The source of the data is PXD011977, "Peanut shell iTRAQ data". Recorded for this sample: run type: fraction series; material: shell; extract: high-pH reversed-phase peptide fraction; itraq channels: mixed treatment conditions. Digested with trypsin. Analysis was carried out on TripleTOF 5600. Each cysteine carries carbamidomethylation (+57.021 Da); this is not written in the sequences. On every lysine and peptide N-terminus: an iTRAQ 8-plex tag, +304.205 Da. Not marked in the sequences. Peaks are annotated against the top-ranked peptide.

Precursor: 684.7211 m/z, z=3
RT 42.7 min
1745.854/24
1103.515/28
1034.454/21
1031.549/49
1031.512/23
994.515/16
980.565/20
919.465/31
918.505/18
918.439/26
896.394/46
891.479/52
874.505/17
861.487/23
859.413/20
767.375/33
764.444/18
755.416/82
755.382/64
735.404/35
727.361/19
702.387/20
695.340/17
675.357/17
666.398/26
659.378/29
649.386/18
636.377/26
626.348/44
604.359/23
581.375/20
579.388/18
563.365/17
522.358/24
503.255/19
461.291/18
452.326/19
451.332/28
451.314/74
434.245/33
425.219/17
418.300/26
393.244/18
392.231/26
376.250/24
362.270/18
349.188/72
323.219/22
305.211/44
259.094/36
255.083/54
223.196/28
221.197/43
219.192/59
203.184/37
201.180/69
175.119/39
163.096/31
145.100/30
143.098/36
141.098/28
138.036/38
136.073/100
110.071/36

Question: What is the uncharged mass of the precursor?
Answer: Using (m/z − 1.00728) × 3, the mass is 2051.141 Da.

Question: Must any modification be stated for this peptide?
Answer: No modifications to list.

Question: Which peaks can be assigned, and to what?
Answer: 136.07 (imm Y) | 305.21 (cleaved tag) | 451.31 (y_1) | 579.39 (y_2) | 626.35 (b_3) | 649.39 (y_8 2+) | 666.40 (y_3) | 755.38 (b_4) | 918.44 (b_5) | 1031.55 (b_6)

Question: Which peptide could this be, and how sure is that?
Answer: SYAEYLIELSQK
Est. probability: 0.99

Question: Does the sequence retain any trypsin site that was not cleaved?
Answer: No.

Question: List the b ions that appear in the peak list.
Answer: b3, b4, b5 and b6.